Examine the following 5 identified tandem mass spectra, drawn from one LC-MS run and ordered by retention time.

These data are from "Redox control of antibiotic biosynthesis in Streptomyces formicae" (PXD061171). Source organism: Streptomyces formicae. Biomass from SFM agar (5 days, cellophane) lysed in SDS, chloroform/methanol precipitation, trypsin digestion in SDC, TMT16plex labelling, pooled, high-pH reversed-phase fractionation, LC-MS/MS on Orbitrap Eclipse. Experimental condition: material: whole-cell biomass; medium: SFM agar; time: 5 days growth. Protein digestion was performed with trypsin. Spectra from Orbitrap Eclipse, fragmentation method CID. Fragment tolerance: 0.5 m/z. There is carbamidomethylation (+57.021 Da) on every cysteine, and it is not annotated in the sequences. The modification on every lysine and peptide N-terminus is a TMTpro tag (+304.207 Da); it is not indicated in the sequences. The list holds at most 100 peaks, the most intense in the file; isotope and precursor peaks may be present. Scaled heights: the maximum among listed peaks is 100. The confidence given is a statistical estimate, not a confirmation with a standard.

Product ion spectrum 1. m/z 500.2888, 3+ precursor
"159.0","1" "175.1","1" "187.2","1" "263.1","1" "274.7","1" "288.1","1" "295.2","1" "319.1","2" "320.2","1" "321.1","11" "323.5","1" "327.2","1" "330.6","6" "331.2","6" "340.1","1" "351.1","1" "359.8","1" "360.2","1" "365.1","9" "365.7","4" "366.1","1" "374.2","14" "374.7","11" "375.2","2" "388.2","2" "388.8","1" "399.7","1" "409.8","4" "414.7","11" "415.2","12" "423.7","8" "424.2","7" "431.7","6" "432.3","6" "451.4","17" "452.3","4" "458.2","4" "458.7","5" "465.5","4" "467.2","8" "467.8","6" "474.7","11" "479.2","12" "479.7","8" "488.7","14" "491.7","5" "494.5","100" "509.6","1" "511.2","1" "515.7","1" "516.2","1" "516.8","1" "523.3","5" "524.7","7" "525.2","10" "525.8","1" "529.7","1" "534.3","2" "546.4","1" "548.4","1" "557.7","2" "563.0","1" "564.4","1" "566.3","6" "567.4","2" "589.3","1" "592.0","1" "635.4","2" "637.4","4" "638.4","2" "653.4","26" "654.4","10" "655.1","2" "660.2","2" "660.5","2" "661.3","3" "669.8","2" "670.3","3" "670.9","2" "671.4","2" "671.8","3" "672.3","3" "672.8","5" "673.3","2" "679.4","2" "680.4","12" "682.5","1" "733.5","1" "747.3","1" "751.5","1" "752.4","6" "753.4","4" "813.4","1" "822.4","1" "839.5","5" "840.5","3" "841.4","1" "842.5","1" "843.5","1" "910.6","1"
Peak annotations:
| m/z | ion |
|---|---|
| 451.4 | y1 |
| 566.3 | y2 |
| 653.4 | y3 |
| 752.4 | y4 |
| 839.5 | y5 |
| 488.7 | y6^2 |
| 523.3 | b2 |
| 374.2 | b4^2 |
| 423.7 | b5^2 |
| 467.2 | b6^2 |
| 525.2 | b7^2 |
| 635.4 | y3-18 |
| 479.7 | y6-18^2 |
| 365.1 | b4-18^2 |
| 414.7 | b5-18^2 |
| 494.5 | p-18^3 |
| 452.3 | y1 isotope |
| 567.4 | y2 isotope |
| 654.4 | y3 isotope |
| 753.4 | y4 isotope |
Suggested sequence: AFHSVSDK
Estimated probability: 0.99

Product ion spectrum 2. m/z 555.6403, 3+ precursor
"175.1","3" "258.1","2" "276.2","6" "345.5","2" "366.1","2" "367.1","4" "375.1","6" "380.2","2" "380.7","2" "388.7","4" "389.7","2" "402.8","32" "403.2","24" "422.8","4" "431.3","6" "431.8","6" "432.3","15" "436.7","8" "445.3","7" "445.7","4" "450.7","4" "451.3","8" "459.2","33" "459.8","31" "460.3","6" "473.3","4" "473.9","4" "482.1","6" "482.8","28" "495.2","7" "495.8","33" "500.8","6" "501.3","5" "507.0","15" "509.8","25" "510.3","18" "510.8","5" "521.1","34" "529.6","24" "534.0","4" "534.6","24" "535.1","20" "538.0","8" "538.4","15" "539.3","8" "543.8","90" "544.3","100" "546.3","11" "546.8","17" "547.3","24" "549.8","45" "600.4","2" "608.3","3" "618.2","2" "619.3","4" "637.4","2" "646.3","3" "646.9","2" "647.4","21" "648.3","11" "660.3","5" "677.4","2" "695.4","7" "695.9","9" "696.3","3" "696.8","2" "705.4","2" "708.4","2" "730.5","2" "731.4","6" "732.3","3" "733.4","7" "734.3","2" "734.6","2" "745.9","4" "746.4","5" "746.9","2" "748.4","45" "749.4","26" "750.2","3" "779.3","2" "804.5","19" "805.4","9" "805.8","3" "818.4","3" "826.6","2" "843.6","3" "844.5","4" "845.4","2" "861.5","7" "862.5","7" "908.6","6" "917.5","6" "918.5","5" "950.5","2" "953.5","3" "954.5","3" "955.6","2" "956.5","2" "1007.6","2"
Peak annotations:
| m/z | ion |
|---|---|
| 175.1 | y1 |
| 276.2 | y2 |
| 432.3 | y4 |
| 546.3 | y5 |
| 647.4 | y6 |
| 748.4 | y7 |
| 861.5 | y8 |
| 431.3 | y8^2 |
| 619.3 | b3 |
| 733.4 | b4 |
| 804.5 | b5 |
| 402.8 | b5^2 |
| 917.5 | b6 |
| 459.2 | b6^2 |
| 509.8 | b7^2 |
| 695.9 | b11^2 |
| 544.3 | b2-18 |
| 549.8 | p-18^3 |
| 648.3 | y6 isotope |
| 734.3 | b4 isotope |
| 749.4 | y7 isotope |
| 805.4 | b5 isotope |
Suggested sequence: WAGNALTTNGVTR
Estimated probability: 0.99

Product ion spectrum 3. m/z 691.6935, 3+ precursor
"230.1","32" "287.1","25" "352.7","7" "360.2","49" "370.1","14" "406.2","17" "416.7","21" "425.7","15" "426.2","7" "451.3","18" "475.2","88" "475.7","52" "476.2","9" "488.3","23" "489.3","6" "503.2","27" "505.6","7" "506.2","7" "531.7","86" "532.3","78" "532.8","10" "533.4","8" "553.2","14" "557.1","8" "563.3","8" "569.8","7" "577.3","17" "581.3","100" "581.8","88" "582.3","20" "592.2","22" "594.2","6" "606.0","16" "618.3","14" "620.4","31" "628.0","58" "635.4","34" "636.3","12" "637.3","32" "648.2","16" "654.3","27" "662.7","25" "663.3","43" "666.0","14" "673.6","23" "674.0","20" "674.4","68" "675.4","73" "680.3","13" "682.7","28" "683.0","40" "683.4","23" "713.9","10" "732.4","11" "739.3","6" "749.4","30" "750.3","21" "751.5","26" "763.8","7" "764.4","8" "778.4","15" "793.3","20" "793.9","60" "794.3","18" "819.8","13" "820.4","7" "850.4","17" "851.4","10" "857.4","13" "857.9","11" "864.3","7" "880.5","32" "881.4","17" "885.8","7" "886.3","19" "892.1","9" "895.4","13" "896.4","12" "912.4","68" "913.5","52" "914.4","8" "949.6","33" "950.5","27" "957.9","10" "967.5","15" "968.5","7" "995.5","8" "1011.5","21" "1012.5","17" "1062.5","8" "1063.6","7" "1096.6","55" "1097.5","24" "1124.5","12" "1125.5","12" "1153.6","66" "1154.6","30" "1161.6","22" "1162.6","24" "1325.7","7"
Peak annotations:
| m/z | ion |
|---|---|
| 360.2 | y3 |
| 488.3 | y4 |
| 749.4 | y6 |
| 912.4 | y7 |
| 1011.5 | y8 |
| 506.2 | y8^2 |
| 1124.5 | y9 |
| 563.3 | y9^2 |
| 850.4 | b6 |
| 949.6 | b7 |
| 531.7 | b8^2 |
| 1161.6 | b9 |
| 581.3 | b9^2 |
| 663.3 | b10^2 |
| 793.9 | b12^2 |
| 857.4 | b13^2 |
| 732.4 | y6-17 |
| 618.3 | y5-17 or b4-17 |
| 635.4 | y5 or b4 |
| 489.3 | y4 isotope |
| 851.4 | b6 isotope |
Suggested sequence: GSDASQVLVYNFQGQR
Estimated probability: 0.90

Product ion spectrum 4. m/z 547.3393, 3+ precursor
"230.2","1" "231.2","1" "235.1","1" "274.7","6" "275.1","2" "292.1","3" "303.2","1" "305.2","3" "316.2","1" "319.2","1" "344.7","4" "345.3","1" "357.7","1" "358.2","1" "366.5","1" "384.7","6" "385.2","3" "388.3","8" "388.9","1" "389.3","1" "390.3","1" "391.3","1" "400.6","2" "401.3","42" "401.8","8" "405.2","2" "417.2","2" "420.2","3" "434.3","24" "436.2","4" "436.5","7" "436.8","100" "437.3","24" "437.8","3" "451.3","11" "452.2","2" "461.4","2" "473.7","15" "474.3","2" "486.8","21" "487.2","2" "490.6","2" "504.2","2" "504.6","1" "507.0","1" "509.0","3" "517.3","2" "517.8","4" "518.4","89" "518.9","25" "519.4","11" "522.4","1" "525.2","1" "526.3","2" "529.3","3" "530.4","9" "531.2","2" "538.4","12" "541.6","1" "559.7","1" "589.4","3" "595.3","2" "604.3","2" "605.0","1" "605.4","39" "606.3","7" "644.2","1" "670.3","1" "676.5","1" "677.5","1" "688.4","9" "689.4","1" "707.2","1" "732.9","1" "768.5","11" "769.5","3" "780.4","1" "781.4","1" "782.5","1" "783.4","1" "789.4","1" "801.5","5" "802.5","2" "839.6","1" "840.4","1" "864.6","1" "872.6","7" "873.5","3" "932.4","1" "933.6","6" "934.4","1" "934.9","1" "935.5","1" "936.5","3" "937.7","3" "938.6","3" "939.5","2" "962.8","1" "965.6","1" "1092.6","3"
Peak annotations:
| m/z | ion |
|---|---|
| 451.3 | y1 |
| 274.7 | y2^2 |
| 605.4 | y3 |
| 768.5 | y4 |
| 420.2 | y5^2 |
| 589.4 | b4 |
| 688.4 | b5 |
| 344.7 | b5^2 |
| 801.5 | b6 |
| 401.3 | b6^2 |
| 872.6 | b7 |
| 436.8 | b7^2 |
| 1092.6 | b9 |
| 434.3 | y1-17 |
| 530.4 | y2-18 |
| 518.4 | b3 or b8^2 |
| 452.2 | y1 isotope |
| 531.2 | y2-18 isotope |
| 606.3 | y3 isotope |
| 689.4 | b5 isotope |
| 769.5 | y4 isotope |
| 802.5 | b6 isotope |
| 873.5 | b7 isotope |
Suggested sequence: AAAAVLAYGPK
Estimated probability: 0.99

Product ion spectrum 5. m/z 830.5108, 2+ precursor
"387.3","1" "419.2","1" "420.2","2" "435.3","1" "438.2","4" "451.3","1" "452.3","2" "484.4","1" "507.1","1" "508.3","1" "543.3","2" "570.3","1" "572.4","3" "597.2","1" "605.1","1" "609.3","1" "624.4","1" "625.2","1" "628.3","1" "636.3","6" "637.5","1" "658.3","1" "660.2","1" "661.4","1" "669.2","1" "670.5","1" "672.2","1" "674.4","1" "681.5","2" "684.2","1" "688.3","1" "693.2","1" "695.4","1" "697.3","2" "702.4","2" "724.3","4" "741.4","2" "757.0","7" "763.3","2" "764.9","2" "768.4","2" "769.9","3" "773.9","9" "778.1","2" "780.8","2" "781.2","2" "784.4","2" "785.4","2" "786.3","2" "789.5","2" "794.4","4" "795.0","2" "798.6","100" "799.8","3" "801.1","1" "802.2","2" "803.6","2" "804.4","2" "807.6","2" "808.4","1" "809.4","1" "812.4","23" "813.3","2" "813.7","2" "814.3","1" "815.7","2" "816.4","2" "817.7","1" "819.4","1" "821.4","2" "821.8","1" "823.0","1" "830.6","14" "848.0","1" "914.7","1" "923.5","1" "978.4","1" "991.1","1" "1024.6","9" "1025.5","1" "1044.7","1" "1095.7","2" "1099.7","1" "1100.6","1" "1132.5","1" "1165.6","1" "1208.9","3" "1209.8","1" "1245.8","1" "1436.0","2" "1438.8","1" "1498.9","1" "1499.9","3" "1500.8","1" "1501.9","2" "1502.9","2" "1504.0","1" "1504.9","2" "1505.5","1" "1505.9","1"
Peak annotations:
| m/z | ion |
|---|---|
| 813.7 | y7 |
| 1024.6 | y10 |
| 1095.7 | y11 |
| 1208.9 | y12 |
| 636.3 | b3 |
| 637.5 | b3 isotope |
| 1025.5 | y10 isotope |
| 1209.8 | y12 isotope |
Suggested sequence: M[Oxidation]LAPGGLLSLLVR
Estimated probability: 0.90